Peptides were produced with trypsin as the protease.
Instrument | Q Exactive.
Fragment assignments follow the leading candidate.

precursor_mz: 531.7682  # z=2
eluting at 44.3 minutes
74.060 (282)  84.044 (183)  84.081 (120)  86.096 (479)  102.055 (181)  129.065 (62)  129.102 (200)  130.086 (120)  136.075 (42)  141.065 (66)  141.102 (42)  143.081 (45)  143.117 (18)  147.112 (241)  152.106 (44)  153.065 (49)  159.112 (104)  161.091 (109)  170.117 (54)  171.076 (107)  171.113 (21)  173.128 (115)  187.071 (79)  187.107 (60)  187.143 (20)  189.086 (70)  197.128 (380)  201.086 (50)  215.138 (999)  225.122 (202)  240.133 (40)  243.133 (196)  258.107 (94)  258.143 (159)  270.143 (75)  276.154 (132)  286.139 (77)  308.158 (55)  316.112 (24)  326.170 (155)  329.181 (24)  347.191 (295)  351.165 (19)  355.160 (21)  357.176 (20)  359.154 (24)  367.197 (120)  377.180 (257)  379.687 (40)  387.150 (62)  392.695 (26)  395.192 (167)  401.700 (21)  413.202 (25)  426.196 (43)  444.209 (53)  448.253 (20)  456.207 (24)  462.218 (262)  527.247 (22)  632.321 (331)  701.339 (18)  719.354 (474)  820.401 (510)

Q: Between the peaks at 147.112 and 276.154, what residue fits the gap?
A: The two peaks differ by 129.042; this matches glutamate (E), residue mass 129.043.

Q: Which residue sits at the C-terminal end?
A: Lysine (K)

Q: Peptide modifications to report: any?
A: No modification to report.

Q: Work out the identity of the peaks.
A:
147.112: y1 +K
276.154: y2 +E
347.191: y3 +A
462.218: y4 +D
632.321: y6 +VA
719.354: y7 +S
820.401: y8 +T
243.133: b2 +EL
129.102: y1-H2O
130.086: y1-NH3
258.143: y2-H2O
329.181: y3-H2O
444.209: y4-H2O
701.339: y7-H2O
401.700: y8-H2O^2
225.122: b2-H2O
326.170: b3-H2O
413.202: b4-H2O
102.055: a1
215.138: a2
143.117: int(VA-CO)
159.112: int(SV-CO)
161.091: int(TS-CO)
171.076: int(TS-H2O)
171.113: int(VA)
187.071: int(AD)
187.107: int(SV)
189.086: int(TS)
201.086: int(AE)
258.107: int(ADA)
286.139: int(VAD)
316.112: int(DAE)
357.176: int(VADA)
387.150: int(ADAE)
74.060: imm T
84.044: imm E-H2O
84.081: imm K-NH3
86.096: imm L/I

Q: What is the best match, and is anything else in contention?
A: ELTSVADAEK
Estimated confidence: 99%
Runners-up: none found

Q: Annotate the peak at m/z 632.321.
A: That peak, m/z 632.321, is y6: the last 6 residues (VADAEK), charge 1+.